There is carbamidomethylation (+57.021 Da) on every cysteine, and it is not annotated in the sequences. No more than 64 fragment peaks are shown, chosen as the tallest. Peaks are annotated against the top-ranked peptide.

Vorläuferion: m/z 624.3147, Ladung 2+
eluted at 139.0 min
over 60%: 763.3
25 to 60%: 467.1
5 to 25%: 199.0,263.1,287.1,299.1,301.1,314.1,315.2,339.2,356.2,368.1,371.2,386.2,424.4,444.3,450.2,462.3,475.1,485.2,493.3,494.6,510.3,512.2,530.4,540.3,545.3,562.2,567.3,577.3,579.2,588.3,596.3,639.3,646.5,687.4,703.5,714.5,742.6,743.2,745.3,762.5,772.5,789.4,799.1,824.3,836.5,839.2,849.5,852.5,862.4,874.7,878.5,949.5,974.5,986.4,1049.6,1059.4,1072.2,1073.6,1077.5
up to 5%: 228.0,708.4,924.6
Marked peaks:
y3 +WTR 462.3
y4 +D 577.3
y5 +W 763.3
y6 +V 862.4
y7 +S 949.5
y8 +Q 1077.5
b3 +AVQ 299.1
b4 +S 386.2
b5 +V 485.2
b9 1073.6
y3-H2O 444.3
y5-H2O 745.3
y8-H2O 1059.4
b4-H2O 368.1
b5-H2O 467.1
Peptide: AVQSVWDWTR - high, 99%
Elemental formula: C57H82N16O16
Theoretical neutral mass: 1246.6095 Da
Mass error: +4.3 ppm
Matched intensity: 42%
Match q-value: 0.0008
Protein match: Archaic Translocase of outer membrane 14 kDa subunit, putative (CGC20_11875, A0A3Q8IBB3)
Species: Leishmania donovani
Measured neutral mass: 1246.615 Da
Order not shown by the fragments: A1-V2, W8-T9

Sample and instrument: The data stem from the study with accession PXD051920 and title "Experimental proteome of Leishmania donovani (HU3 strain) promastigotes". Source organism: Leishmania donovani. Mid-log promastigotes lysed in SDS/urea buffer; S-Trap trypsin digestion or short-run SDS-PAGE in-gel digestion with trypsin or chymotrypsin; C18 desalting; nanoLC (180 min gradient, C18) on LTQ-Orbitrap Velos Pro, top-20 DDA with dynamic exclusion. Sample conditions: strain: HU3; material: promastigote cells; time: mid-logarithmic growth phase; medium: RPMI with 10% fetal bovine serum and hemin. Digestion: trypsin. MS instrument: LTQ Orbitrap Velos. Fragment masses are of low resolution, good to about 0.5 m/z.